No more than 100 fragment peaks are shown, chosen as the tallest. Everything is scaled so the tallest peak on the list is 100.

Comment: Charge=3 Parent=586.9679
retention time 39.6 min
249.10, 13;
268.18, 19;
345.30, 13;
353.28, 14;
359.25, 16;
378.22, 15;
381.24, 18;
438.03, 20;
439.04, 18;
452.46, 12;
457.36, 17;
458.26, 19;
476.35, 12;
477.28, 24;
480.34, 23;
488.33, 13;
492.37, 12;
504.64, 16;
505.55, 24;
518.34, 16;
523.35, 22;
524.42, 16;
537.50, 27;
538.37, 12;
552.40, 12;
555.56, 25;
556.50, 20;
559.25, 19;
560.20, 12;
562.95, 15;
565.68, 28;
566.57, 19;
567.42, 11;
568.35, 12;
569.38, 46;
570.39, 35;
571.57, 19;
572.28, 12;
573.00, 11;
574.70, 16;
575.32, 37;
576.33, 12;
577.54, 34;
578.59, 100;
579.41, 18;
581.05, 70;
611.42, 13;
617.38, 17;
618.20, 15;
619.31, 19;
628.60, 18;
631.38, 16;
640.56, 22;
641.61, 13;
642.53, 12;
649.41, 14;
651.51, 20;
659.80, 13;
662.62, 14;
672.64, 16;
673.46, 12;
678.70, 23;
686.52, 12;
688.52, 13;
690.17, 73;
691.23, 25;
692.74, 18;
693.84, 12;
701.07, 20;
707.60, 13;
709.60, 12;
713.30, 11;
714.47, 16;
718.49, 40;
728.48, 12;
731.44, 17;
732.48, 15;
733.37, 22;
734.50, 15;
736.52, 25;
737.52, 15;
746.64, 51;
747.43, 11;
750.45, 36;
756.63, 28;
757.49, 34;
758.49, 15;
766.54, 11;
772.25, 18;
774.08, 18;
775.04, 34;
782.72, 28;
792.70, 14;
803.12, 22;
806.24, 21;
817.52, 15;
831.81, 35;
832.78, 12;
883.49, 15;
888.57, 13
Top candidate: PGIIVM(ox)GAQWGDEGKGK [almost certain]
PTMs: oxidation on M6; Share of listed intensity explained: 18%; Bonds covered: 8 of 16; Protein: Adenylosuccinate synthetase (purA, U1FC49); Location: 2-18; Precursor neutral mass: 1757.882 Da; Stretches of unproven order: M6-Q9, W10-D12, E13-G14, K15-K17
Fragment annotation:
518.34 → y5
640.56 → y12^2+
746.64 → y14^2+
803.12 → y15^2+
831.81 → y16^2+
268.18 → b3
381.24 → b4
480.34 → b5
883.49 → b9
714.47 → b14^2+
690.17 → y7 or y13^2+
581.05 → precursor-H2O^3+

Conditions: The origin of the sample is Cutibacterium granulosum DSM 20700. Protease: trypsin. MS2 spectra: CID, acquired on Orbitrap Fusion Lumos. MS2 resolution: low (0.5 m/z tolerance).